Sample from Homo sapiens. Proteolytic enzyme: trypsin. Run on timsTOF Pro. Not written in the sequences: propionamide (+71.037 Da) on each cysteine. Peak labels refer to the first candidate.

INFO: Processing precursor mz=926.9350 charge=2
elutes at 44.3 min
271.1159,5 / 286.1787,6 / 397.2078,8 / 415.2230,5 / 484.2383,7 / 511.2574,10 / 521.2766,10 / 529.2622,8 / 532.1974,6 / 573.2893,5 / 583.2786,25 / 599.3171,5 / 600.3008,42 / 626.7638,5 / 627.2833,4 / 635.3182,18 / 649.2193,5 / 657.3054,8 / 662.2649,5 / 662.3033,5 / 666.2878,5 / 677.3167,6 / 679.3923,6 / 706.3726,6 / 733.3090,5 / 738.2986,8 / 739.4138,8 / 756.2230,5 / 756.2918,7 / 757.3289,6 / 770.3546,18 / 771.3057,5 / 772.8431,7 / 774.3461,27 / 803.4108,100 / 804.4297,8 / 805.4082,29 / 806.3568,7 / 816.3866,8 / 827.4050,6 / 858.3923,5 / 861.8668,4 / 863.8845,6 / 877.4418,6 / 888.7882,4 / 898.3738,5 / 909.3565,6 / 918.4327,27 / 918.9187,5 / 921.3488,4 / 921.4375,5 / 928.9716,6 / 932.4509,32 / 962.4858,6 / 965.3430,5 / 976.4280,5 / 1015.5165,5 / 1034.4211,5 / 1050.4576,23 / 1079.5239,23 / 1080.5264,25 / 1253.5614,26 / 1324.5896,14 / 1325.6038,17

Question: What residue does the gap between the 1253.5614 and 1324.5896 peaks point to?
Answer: The observed gap, 71.0282, agrees with the residue mass of alanine (A), 71.0371.

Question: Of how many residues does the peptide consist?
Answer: The peptide is 16 residues long.

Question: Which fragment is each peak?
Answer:
m/z 521.2766: y4
m/z 635.3182: y5 +N
m/z 803.4108: y7 +PA
m/z 932.4509: y8 +E
m/z 1079.5239: y9 +F
m/z 1253.5614: y10 +C
m/z 627.2833: y10^2+
m/z 1324.5896: y11 +A
m/z 770.3546: y13^2+ +TN
m/z 415.2230: b4
m/z 529.2622: b5 +N
m/z 600.3008: b6 +A
m/z 774.3461: b7 +C
m/z 1050.4576: b9 +FE
m/z 739.4138: y7-64
m/z 1015.5165: y9-64
m/z 397.2078: b4-18
m/z 511.2574: b5-18
m/z 583.2786: b6-17
m/z 757.3289: b7-17
m/z 286.1787: a3
m/z 918.4327: precursor-17^2+
m/z 657.3054: PANQM[Oxidation]V internal
m/z 1080.5264: y9 M+1
m/z 1325.6038: y11 M+1

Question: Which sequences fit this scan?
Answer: {"AEITNACFEPANQM[Oxidation]VK": "firm"}

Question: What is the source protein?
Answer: Tubulin alpha-1A chain (TUBA1A, Q71U36), residues 289 to 304 (other genes whose proteins hold it: 5).